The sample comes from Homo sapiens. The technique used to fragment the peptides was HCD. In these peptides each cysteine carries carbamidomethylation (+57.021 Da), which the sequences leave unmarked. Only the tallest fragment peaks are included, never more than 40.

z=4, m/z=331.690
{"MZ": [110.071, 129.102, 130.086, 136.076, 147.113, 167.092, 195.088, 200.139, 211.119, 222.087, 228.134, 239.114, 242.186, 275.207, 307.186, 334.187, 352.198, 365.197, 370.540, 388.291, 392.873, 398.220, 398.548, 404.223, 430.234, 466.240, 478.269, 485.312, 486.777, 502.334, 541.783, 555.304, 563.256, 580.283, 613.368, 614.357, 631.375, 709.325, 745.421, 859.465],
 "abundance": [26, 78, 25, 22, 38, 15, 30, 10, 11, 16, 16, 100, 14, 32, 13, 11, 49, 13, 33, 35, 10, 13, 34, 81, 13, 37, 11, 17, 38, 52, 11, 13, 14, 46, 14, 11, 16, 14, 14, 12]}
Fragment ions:
m/z 110.071: Imm-H
m/z 129.102: y1-H2O
m/z 130.086: y1-NH3
m/z 147.113: y1
m/z 200.139: int LN-CO
m/z 211.119: int TH-CO
m/z 228.134: int LN
m/z 239.114: int TH
m/z 242.186: int LK
m/z 275.207: y2
m/z 307.186: y5-H2O^2
m/z 334.187: b3-H2O
m/z 352.198: b3
m/z 370.540: y9^3
m/z 388.291: y3
m/z 404.223: y10^3
m/z 430.234: y7^2
m/z 466.240: int THLN
m/z 478.269: y8-NH3^2
m/z 485.312: y4-NH3
m/z 486.777: y8^2
m/z 502.334: y4
m/z 555.304: y9^2
m/z 613.368: y5-H2O
m/z 631.375: y5
m/z 745.421: y6
m/z 859.465: y7
Putative peptide: ITHLNNENLKK
P(correct): 99%
Alternatives: none
Mods: none
Explained intensity: 77%
Bonds covered: 10 of 10
Protein match: Cyclin-dependent kinase 5 activator 1 (CDK5R1, Q15078)
Location: 78-88
Organism: Homo sapiens
Order taken from the database: none